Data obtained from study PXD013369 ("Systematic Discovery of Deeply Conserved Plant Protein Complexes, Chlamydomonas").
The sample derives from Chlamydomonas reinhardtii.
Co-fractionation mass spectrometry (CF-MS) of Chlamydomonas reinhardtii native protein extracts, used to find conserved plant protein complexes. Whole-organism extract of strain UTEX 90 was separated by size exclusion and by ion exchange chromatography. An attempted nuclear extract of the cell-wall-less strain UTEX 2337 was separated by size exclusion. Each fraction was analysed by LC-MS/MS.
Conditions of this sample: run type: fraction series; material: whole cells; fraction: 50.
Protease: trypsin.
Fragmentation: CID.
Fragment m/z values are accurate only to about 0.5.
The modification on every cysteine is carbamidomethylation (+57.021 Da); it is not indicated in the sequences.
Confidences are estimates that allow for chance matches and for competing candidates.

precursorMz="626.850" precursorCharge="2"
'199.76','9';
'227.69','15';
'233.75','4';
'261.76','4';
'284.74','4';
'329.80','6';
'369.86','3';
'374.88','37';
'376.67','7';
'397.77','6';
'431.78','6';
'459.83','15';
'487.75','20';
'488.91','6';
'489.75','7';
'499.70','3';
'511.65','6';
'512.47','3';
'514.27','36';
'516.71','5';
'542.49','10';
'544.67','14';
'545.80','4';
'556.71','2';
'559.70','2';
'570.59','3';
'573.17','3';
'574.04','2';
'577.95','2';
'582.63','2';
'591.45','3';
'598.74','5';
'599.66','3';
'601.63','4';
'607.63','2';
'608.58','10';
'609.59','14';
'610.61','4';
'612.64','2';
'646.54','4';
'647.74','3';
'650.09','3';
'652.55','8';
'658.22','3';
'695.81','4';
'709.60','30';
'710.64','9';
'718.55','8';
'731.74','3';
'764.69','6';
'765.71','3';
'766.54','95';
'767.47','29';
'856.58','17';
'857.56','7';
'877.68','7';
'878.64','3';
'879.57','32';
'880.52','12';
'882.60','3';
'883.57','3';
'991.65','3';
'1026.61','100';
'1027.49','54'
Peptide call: IIFIGGYINDK (firm, 99%)
Modifications: none
Calculated mass: 1251.6863 Da
Share of listed intensity explained: 59%
Bond coverage: 8 of 10
From protein: ATP-dependent Clp protease proteolytic subunit (CHLRE_06g299650v5, A8INX1)
Taxon: Chlamydomonas reinhardtii
Residues the ladder does not order: D10-K11
Labelled peaks: y5 = 652.55; y6 = 709.60; y7 = 766.54; y8 = 879.57; y9 = 1026.61; b4 = 487.75; b5 = 544.67; b6 = 601.63; b7 = 764.69; b8 = 877.68; b9 = 991.65; b4 13C = 488.91; b5 13C = 545.80; y6 13C = 710.64; b7 13C = 765.71; y7 13C = 767.47; b8 13C = 878.64; y8 13C = 880.52; y9 13C = 1027.49